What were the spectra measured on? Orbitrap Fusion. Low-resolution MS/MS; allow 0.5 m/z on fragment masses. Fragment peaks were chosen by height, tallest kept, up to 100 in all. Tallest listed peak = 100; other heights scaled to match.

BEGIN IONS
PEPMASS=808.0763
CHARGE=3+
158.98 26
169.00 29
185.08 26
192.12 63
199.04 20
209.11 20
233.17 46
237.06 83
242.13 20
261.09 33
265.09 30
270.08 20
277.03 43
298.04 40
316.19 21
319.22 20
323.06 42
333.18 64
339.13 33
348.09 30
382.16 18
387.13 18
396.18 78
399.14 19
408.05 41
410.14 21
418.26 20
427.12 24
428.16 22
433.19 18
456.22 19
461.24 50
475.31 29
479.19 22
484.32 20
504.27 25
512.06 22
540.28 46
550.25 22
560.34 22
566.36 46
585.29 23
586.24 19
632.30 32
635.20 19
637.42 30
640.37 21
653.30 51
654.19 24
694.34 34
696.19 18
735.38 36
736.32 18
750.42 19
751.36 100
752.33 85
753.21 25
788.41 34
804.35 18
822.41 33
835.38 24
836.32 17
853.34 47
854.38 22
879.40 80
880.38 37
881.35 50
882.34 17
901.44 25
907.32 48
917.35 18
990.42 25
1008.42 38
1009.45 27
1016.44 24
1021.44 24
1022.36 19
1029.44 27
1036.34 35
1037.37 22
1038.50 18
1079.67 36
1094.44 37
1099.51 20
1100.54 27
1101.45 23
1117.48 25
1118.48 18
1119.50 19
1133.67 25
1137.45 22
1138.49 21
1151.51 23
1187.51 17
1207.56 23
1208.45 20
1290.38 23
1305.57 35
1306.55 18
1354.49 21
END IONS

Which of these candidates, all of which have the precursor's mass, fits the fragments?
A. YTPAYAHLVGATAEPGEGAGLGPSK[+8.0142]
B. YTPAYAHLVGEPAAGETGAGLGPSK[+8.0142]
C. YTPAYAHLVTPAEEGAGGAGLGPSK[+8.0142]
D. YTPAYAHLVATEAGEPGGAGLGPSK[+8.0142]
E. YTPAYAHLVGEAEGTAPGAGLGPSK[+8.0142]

C: YTPAYAHLVTPAEEGAGGAGLGPSK[+8.0142].

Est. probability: 99%
Assignments:
- 237.06: a2+
- 242.13: y2+
- 265.09: b2+
- 319.22: y7++
- 339.13: y3+
- 396.18: y4+
- 433.19: b4+
- 566.36: y6+
- 637.42: y7+
- 653.30: y15++
- 694.34: y8+
- 751.36: y9+
- 804.35: b7+
- 822.41: y10+
- 879.40: y11+
- 880.38: y11+ isotope
- 917.35: b8+
- 1008.42: y12+
- 1009.45: y12+ isotope
- 1016.44: b9+
- 1079.67: y23++
- 1099.51: b10-H2O+
- 1117.48: b10+
- 1118.48: b10+ isotope
- 1119.50: y13-H2O+
- 1137.45: y13+
- 1305.57: y15+
- 1306.55: y15+ isotope